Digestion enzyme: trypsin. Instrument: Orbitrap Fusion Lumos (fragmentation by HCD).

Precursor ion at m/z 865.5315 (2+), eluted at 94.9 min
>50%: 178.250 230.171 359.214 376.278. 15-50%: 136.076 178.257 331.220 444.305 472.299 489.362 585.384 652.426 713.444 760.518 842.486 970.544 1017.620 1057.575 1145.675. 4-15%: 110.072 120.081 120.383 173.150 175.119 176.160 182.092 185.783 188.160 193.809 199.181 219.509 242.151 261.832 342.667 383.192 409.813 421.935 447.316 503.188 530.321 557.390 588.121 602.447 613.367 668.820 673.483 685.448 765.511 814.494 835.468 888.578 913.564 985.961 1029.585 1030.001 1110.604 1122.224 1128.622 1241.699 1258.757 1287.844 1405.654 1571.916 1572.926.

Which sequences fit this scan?
[TMT6plex]-ELLQEQSALLK[TMT6plex]
Certainty: 99%
Also possible: none found

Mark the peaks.
intact tag 230.171
internal LQ 242.151
a1 331.220
b1 359.214
y1 376.278
a2 444.305
b2 472.299
y2 489.362
a3 557.390
b3 585.384
y3 602.447
y4 673.483
a4 685.448
b4 713.444
y5 760.518
a5 814.494
b5 842.486
y6 888.578
b6 970.544
y7 1017.620
a7 1029.585
b7 1057.575
b8-H2O 1110.604
b8 1128.622
y8 1145.675
b9 1241.699
y9 1258.757